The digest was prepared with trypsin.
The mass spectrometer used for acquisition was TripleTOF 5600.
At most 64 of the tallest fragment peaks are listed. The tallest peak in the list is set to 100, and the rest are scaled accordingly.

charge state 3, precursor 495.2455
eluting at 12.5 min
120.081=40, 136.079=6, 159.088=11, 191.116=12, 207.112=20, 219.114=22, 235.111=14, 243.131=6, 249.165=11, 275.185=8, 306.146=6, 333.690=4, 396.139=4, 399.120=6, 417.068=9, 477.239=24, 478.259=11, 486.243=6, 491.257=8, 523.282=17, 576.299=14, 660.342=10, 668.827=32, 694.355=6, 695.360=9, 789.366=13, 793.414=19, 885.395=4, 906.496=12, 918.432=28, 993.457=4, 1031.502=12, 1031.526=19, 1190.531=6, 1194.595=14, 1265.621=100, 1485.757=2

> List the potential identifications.
FAAYLEEHYNVK (0.99)

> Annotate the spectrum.
immonium F (120.081) | a2 (191.116) | b2 (219.114) | int(AAY) (306.146) | int(AYLE) (477.239) | y4 (523.282) | y5 (660.342) | y11^2 (668.827) | y7 (918.432) | y8 (1031.526) | y9 (1194.595) | y10 (1265.621)

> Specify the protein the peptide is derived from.
Alpha-1,4 glucan phosphorylase (sf1, A0A8C4HS23), residues 947 to 958.

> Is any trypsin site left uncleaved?
Zero.

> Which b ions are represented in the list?
b2.